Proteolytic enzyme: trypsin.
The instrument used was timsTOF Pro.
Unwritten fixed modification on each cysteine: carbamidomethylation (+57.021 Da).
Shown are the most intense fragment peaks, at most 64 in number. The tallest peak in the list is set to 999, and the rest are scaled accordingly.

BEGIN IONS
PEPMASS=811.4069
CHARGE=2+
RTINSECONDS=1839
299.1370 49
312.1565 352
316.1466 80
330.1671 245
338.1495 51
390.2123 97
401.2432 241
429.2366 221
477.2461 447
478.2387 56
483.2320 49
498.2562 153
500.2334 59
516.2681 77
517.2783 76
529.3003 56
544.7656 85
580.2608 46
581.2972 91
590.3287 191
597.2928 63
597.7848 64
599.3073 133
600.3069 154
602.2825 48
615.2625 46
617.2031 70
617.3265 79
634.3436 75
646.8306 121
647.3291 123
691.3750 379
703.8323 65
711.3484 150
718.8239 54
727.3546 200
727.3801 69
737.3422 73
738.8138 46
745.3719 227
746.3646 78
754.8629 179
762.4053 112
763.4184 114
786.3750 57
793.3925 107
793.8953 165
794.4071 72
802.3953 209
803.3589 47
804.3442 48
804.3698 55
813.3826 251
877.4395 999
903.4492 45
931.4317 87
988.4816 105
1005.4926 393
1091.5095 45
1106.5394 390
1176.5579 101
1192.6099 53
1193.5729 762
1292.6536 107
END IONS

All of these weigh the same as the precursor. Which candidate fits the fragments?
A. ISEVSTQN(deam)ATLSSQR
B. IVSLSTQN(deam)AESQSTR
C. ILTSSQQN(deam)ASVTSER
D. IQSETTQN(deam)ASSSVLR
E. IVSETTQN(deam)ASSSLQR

A, which is ISEVSTQN(deam)ATLSSQR. Ion types: b and y; matched: 19 for A, 1 for B, 1 for C, 2 for D and 5 for E.

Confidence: 98%
Peak annotations:
  877.4395 y8
  1193.5729 y11
  477.2461 y4
  1005.4926 y9
  1106.5394 y10
  691.3750 y6
  312.1565 b3-H2O
  330.1671 b3
  401.2432 a4
  745.3719 b7
  429.2366 b4
  802.3953 p-H2O^2
  727.3546 b7-H2O
  590.3287 y5
  754.8629 y14^2
  498.2562 b5-H2O
  711.3484 y13^2
  599.3073 b6-H2O
  647.3291 y12^2+i
  646.8306 y12^2
  762.4053 y7
  1292.6536 y12
  988.4816 y9-NH3
  1176.5579 y11-NH3
  390.2123 y3
  931.4317 b9
  544.7656 y10-H2O^2
  746.3646 y14-NH3^2
  516.2681 b5
  597.2928 y11^2
  903.4492 a9